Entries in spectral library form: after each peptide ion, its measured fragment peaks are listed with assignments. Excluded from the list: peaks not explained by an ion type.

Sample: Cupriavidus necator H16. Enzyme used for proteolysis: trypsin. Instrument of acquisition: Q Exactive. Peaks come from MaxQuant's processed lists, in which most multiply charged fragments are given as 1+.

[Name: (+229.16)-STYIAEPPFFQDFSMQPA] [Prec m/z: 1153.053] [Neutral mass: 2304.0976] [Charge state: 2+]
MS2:
1235.652,0.02 [b9]
991.534,0.07 [b7]
894.481,1.00 [b6]
866.483,0.16 [a6]
765.438,0.49 [b5]
737.441,0.04 [a5]
732.338,0.30 [int PPFFQD]
694.400,0.39 [b4]
666.405,0.05 [a4]
635.285,0.04 [int PFFQD]
617.311,0.09 [int PPFFQ]
581.316,0.33 [b3]
563.307,0.02 [b3-H2O]
553.322,0.10 [a3]
489.252,0.09 [int PPFF]
418.253,0.11 [b2]
392.198,0.02 [int PFF]
391.163,0.05 [int FQD]
390.256,0.02 [a2]
350.136,0.03 [int DFS]
342.184,0.12 [int PPF]
332.126,0.02 [int DFS-H2O]
317.204,0.06 [b1]
298.141,0.04 [y3-NH3]
297.158,0.08 [y3-H2O]
289.209,0.02 [a1]
276.136,0.05 [int FQ]
260.109,0.04 [int MQ]
245.130,0.06 [int PF]
244.095,0.05 [int QD]
235.109,0.04 [int FS]
230.172,0.12 [whole tag]
217.135,0.05 [int PF-CO]
201.089,0.02 [int AE]
195.115,0.02 [int PP]
187.109,0.35 [y2]
136.077,0.02 [imm. Y]
120.082,0.21 [imm. F]
104.054,0.04 [imm. M]
101.072,0.03 [imm. Q]
Confidence: confident, 99%

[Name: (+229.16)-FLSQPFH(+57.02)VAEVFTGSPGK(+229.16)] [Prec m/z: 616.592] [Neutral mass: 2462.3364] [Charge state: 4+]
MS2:
1688.899,0.07 [b12]
1541.834,0.27 [b11]
1523.821,0.02 [b11-H2O]
1513.843,0.09 [a11]
1442.768,0.75 [b10]
1414.773,0.09 [a10]
1313.725,0.30 [b9]
1242.688,0.21 [b8]
1214.696,0.06 [a8]
1143.620,0.60 [b7]
1115.624,0.16 [a7]
949.537,0.17 [b6]
775.454,0.01 [y6]
705.415,0.12 [b4]
687.406,0.03 [b4-H2O]
677.418,0.01 [a4]
674.406,0.04 [y5]
656.393,0.03 [y5-H2O]
577.357,0.03 [b3]
559.348,0.01 [b3-H2O]
530.353,1.00 [y3]
494.237,0.02 [int H(+57.02)VAE]
490.325,0.03 [b2]
433.299,0.46 [y2]
377.241,0.05 [b1]
376.277,0.20 [y1]
328.702,0.03 [y5-H2O²⁺]
300.191,0.01 [y4-H2O²⁺]
230.172,0.19 [whole tag]
159.077,0.03 [int TG]
155.083,0.01 [int PG]
145.062,0.02 [int GS]
120.082,0.35 [imm. F]
110.072,0.04 [imm. H]
102.056,0.02 [imm. E]
101.072,0.02 [imm. Q]
Confidence: fairly confident, 90%

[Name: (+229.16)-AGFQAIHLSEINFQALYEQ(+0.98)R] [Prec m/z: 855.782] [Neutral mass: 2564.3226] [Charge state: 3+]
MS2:
1611.803,0.13 [y13]
1510.823,0.10 [b12]
1498.725,0.27 [y12]
1283.701,0.13 [b10]
1282.648,0.08 [y10]
1169.561,0.15 [y9]
1154.658,0.09 [b9]
1136.645,0.13 [b9-H2O]
1067.627,0.14 [b8]
954.541,0.42 [b7]
817.480,0.65 [b6]
789.482,0.09 [a6]
780.394,0.04 [y6]
704.396,0.70 [b5]
676.398,0.07 [a5]
633.357,0.43 [b4]
505.300,0.08 [b3]
304.164,0.07 [y2]
251.152,0.11 [int IH]
230.172,0.45 [whole tag]
223.157,0.08 [int IH-CO]
201.125,0.06 [int LS]
175.120,0.33 [y1]
158.093,0.06 [y1-NH3]
136.077,0.13 [imm. Y]
120.082,0.17 [imm. F]
112.088,0.05 [imm. R-NH3]
110.072,1.00 [imm. H]
101.072,0.04 [imm. Q]
Confidence: fairly confident, 95%